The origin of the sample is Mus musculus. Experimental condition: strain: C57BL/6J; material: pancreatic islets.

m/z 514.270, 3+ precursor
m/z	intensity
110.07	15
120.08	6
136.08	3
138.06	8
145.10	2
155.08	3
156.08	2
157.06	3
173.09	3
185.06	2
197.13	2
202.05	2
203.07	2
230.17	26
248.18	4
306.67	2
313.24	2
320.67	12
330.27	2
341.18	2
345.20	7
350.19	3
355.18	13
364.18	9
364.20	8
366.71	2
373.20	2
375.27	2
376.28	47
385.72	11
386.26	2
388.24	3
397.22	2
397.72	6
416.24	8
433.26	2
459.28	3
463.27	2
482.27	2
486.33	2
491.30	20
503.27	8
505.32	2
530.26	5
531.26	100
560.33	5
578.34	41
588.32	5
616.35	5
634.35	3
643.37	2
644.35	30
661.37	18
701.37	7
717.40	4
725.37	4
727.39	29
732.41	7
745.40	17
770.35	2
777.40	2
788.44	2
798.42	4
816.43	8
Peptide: [TMT6plex]-DAN[Deamidated]LTAM[Oxidation]SDK[TMT6plex]
Conf.: very strong
Also possible: none
Share of listed intensity explained: 71% | Protein: Neuroserpin (Serpini1, O35684) | Order taken from the database: none
Marked peaks: 376.28 = y1, 491.30 = y2, 578.34 = y3, 725.37 = y4, 345.20 = b1, 416.24 = b2, 531.26 = b3, 644.35 = b4, 745.40 = b5, 816.43 = b6, 560.33 = y3-H2O, 661.37 = y4-CH4SO, 732.41 = y5-CH4SO, 727.39 = b5-H2O, 798.42 = b6-H2O, 388.24 = a2, 503.27 = a3, 616.35 = a4, 717.40 = a5, 788.44 = a6, 145.10 = int TA-CO, 155.08 = int TA-H2O, 173.09 = int TA, 185.06 = int SD-H2O, 203.07 = int SD, 230.17 = intact tag